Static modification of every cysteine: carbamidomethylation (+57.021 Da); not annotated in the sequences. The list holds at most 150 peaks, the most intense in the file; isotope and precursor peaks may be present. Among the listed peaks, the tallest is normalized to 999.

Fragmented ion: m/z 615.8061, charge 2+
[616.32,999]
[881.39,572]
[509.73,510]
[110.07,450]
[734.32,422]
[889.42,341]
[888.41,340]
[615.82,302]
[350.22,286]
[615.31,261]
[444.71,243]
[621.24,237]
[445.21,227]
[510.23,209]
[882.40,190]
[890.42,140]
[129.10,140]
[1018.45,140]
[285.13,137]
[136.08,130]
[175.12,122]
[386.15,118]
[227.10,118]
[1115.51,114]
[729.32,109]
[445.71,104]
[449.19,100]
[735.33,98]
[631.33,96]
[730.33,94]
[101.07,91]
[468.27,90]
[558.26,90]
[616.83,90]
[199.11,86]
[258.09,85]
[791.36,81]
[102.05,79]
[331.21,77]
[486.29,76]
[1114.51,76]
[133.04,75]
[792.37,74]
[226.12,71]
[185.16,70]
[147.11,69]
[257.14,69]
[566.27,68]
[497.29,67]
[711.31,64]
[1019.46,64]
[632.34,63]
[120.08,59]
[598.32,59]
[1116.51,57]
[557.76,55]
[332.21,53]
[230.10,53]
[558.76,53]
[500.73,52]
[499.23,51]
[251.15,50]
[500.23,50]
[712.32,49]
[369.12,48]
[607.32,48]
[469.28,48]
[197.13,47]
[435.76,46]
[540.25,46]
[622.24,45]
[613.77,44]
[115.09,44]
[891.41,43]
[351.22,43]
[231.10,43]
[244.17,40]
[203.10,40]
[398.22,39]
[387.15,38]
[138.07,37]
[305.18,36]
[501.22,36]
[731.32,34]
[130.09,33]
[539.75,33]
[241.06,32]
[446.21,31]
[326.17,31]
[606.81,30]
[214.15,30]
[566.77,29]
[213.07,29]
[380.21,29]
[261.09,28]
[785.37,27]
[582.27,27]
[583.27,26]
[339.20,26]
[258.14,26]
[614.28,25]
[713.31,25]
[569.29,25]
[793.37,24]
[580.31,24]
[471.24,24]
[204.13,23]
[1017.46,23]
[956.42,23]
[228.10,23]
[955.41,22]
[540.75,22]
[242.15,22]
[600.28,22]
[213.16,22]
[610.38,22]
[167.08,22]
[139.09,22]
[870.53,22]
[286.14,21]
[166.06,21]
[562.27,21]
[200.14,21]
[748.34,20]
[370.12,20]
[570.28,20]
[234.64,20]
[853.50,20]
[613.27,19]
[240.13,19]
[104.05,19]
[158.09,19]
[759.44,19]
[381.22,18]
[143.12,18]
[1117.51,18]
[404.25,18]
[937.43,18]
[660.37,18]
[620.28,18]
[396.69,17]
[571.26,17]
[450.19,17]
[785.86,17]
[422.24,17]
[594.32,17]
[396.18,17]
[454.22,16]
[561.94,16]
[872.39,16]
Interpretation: VLHFIGDNCR
Estimated confidence: confident, 99%
Alternatives: none in contention
Theoretical neutral mass: 1229.5975 Da
Explained intensity: 37%
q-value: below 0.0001
Precursor neutral mass: 1229.598 Da
Fragment ions: [(175.12, "y1 +R"), (449.19, "y3 +NC"), (621.24, "y5 +GD"), (734.32, "y6 +I"), (881.39, "y7 +F"), (1018.45, "y8 +H"), (509.73, "y8^2"), (566.27, "y9^2 +L"), (213.16, "b2 +VL"), (350.22, "b3 +H"), (497.29, "b4 +F"), (158.09, "y1-NH3"), (500.73, "y8-H2O^2"), (1114.51, "y9-NH3"), (557.76, "y9-NH3^2"), (185.16, "a2"), (606.81, "prec-H2O^2"), (251.15, "internal LH"), (257.14, "internal HF-CO"), (285.13, "internal HF"), (286.14, "internal IGD"), (110.07, "imm(H)"), (120.08, "imm(F)"), (133.04, "imm(C(cam))"), (258.14, "internal HF-CO isotope"), (351.22, "b3 isotope"), (450.19, "y3 isotope"), (510.23, "y8^2 isotope"), (566.77, "y9^2 isotope"), (622.24, "y5 isotope"), (735.33, "y6 isotope"), (882.40, "y7 isotope"), (1019.46, "y8 isotope")]
Probable co-eluting peptide: CPQLTEPEPCYHGVR [z=3] - b2 258.09, y3 331.21, b3 386.15, y4 468.27, b4 499.23, b5 600.28, y5 631.33, b6 729.32, y6 791.36, y7 888.41, y8 1017.46

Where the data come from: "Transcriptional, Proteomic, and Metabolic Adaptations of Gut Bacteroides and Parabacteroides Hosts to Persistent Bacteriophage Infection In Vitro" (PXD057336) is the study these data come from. Enzyme: trypsin. Tandem mass spectra were obtained on Orbitrap Exploris 480 by means of HCD fragmentation.